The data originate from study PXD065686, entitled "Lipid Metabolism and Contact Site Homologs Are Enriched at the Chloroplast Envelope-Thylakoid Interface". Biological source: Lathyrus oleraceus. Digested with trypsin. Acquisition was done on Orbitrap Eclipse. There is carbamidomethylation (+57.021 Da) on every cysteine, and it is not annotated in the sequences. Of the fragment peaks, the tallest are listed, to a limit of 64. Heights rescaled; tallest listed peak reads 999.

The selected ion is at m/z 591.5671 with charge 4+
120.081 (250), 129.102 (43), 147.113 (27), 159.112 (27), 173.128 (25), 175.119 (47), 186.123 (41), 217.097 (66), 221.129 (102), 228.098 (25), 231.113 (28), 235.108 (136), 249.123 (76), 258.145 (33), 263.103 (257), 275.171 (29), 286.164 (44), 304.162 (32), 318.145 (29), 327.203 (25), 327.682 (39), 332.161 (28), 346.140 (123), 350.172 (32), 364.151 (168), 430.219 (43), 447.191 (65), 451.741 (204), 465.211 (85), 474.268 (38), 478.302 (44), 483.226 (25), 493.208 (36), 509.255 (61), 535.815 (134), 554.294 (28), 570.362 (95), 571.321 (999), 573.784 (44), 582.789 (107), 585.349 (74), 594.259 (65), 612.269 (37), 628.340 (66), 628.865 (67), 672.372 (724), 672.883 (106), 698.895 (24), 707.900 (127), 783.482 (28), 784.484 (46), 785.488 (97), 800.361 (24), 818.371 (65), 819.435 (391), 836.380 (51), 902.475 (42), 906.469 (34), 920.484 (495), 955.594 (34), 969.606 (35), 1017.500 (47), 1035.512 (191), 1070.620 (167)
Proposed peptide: QKEFESSLASSVN(deam)GLSKPVVQK (confidence 99%)
Mods: deamidation on N13
Formula: C103H171N27O36
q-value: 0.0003
Organism: Pisum sativum
Neutral mass: 2362.239 Da
Order not fixed by the main ion series: Q1-S7, A9-S10, G14-L15, S16-K17, P18-V20
Annotation:
120.081 250 b2-H2O++
129.102 43 y1-H2O+
147.113 27 y1+
159.112 27 none
173.128 25 none
175.119 47 none
186.123 41 none
217.097 66 none
221.129 102 none
228.098 25 none
231.113 28 none
235.108 136 none
249.123 76 none
258.145 33 y2-NH3+
263.103 257 none
275.171 29 y2+
286.164 44 none
304.162 32 none
318.145 29 none
327.203 25 int VVQ
327.682 39 none
332.161 28 none
346.140 123 int FES-H2O
350.172 32 none
364.151 168 int FES
430.219 43 none
447.191 65 none
451.741 204 none
465.211 85 none
474.268 38 none
478.302 44 y9++
483.226 25 none
493.208 36 none
509.255 61 none
535.815 134 y10++
554.294 28 none
570.362 95 y5+
571.321 999 none
573.784 44 none
582.789 107 none
585.349 74 y11++
594.259 65 none
612.269 37 none
628.340 66 none
628.865 67 y12++
672.372 724 none
672.883 106 none
698.895 24 y14-H2O++
707.900 127 y14++
783.482 28 none
784.484 46 none
785.488 97 y7+
800.361 24 none
818.371 65 b7-H2O+
819.435 391 none
836.380 51 b7+
902.475 42 none
906.469 34 none
920.484 495 none
955.594 34 y9+
969.606 35 none
1017.500 47 none
1035.512 191 none
1070.620 167 y10+